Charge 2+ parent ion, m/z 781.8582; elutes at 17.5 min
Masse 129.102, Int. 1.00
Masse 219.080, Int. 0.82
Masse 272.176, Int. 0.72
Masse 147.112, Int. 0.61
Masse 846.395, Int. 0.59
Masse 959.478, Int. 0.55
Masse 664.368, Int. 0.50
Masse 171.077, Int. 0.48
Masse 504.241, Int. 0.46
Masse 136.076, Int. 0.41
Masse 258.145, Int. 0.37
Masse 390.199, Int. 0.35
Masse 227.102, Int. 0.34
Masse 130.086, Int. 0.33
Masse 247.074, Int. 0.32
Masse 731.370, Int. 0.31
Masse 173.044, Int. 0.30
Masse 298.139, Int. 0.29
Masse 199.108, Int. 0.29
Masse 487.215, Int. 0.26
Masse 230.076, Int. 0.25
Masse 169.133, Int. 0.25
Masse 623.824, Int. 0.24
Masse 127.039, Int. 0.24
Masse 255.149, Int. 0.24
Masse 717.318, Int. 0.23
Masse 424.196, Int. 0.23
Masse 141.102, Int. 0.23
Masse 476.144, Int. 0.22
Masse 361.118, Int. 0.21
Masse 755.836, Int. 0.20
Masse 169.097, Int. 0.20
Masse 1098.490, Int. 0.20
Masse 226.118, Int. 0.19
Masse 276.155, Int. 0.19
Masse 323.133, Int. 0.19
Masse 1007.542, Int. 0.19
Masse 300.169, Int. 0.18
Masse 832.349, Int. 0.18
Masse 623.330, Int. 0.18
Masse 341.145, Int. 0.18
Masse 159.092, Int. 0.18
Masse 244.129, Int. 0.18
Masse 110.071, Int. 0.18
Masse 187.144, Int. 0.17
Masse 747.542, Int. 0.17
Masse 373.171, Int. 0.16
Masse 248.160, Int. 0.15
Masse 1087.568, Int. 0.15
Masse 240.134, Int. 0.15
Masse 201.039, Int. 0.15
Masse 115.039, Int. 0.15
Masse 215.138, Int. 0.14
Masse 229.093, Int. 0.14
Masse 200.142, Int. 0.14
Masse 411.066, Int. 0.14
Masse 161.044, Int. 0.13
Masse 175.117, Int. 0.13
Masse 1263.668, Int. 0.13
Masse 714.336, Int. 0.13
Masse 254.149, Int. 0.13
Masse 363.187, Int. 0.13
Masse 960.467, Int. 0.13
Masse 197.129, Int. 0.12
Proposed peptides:
1. DMNDKIDNINNEK (very strong)
Mods: none
Monoisotopic mass: 1561.7042 Da
Precursor error: -1.5 ppm
Explained intensity: 43%
Cleavages seen: 10 of 12
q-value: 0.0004
Protein match: Uncharacterized protein (PF3D7_0726400, C0H4P4)
Position in protein: 4425-4437
Species: Plasmodium falciparum
Peak assignments:
147.112 → y1
276.155 → y2
390.199 → y3
504.241 → y4
731.370 → y6
846.395 → y7
959.478 → y8
1087.568 → y9
247.074 → b2
361.118 → b3
476.144 → b4
717.318 → b6
832.349 → b7
129.102 → y1-H2O
130.086 → y1-NH3
258.145 → y2-H2O
373.171 → y3-NH3
487.215 → y4-NH3
714.336 → y6-NH3
219.080 → a2

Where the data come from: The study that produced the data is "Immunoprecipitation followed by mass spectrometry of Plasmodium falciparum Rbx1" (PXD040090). Organism of origin: Plasmodium falciparum 3D7. Sample details: treatment: Myc-Trap immunoprecipitation; extract: anti-Myc immunoprecipitate eluate. Proteins were proteolysed with trypsin. Tandem mass spectra were obtained on Q Exactive HF by means of HCD fragmentation.